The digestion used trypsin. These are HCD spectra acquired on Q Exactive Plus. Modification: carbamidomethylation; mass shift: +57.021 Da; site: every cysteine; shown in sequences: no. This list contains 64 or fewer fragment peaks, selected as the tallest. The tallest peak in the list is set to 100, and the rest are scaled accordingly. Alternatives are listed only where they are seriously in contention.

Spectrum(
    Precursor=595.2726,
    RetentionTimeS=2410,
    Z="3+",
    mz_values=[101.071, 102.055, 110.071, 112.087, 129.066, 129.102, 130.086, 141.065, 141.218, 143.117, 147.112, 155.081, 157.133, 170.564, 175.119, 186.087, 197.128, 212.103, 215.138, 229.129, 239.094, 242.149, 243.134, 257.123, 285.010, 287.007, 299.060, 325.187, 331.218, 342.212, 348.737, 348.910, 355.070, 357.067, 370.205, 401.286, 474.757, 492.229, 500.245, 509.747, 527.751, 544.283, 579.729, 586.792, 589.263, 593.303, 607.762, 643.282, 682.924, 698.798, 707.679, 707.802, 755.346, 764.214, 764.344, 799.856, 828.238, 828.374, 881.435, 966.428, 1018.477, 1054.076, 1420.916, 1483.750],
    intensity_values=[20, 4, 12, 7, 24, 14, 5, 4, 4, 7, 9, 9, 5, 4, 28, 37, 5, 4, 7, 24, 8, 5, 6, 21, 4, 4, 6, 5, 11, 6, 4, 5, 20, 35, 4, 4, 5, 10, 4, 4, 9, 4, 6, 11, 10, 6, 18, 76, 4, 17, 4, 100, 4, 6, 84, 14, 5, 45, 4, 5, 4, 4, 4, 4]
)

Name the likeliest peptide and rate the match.
GAGALEACAGYSESERR [very strong, 99%]

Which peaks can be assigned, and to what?
y12^2 (707.802) | y13^2 (764.344) | y11^2 (643.282) | y15^2 (828.374) | b3 (186.087) | y1 (175.119) | a4 (229.129) | b2 (129.066) | b4 (257.123) | a2 (101.071) | y10^2 (607.762) | y12-H2O^2 (698.798) | y14^2 (799.856) | y2 (331.218) | y8^2 (492.229) | precursor-H2O^3 (589.263) | y9^2 (527.751) | imm R-NH3 (112.087) | int(LE-CO) (215.138) | int(LE) (243.134) | a5 (342.212) | int(GAL) (242.149) | y8-NH3 (966.428) | y13-H2O^2 (755.346) | imm E (102.055) | b5 (370.205)

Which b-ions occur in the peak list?
b2, b3, b4 and b5.

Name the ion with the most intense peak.
Ion: y12^2. m/z: 707.802. Corresponds to the last 12 residues (EACAGYSESERR), charge 2+.

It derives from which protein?
MACPF domain-containing protein (Mp_3g11590, A0AAF6AZR5), residues 286 to 302.

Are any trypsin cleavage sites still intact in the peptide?
The count is 1, after R16.